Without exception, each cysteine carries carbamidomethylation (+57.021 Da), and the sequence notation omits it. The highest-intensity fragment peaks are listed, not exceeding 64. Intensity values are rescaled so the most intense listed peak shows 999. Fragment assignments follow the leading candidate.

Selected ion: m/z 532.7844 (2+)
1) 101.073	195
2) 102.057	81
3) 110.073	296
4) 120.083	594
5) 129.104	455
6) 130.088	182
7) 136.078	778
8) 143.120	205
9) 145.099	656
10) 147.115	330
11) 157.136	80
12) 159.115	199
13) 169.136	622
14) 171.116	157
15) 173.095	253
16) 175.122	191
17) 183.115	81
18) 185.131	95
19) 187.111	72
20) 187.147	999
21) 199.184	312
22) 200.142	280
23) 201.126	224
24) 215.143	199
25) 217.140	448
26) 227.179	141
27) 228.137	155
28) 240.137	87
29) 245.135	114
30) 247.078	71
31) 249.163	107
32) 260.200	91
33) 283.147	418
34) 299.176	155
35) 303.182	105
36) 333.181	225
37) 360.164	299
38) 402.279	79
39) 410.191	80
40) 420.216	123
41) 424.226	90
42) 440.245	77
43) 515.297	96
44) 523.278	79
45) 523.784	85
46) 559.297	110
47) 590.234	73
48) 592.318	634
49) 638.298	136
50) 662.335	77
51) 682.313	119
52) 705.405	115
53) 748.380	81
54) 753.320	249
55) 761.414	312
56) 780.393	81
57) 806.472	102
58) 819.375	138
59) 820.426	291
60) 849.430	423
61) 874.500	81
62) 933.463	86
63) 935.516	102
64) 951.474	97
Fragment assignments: 147.115 = y1; 424.226 = y3; 592.318 = y5; 705.405 = y6; 820.426 = y7; 951.474 = y8; 245.135 = b2; 360.164 = b3; 129.104 = y1-H2O; 130.088 = y1-NH3; 933.463 = y8-H2O; 217.140 = a2; 523.784 = parent-H2O(2+); 136.078 = imm(Y)
Leading candidate: LMDIPANYK 99%
Chemical formula: C48H77N11O14S; Intensity explained: 29%; Bond coverage: 6 of 8; Organism: Brochothrix thermosphacta; Residues the ladder does not order: P5-A6, N7-Y8

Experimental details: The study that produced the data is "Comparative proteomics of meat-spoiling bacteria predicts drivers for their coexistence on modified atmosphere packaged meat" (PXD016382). Conditions of this sample: material: bacterial cells; medium: meat simulation medium; time: exponential growth phase. Proteins were subjected to digestion with trypsin. Run on Q Exactive HF-X, fragmented with HCD.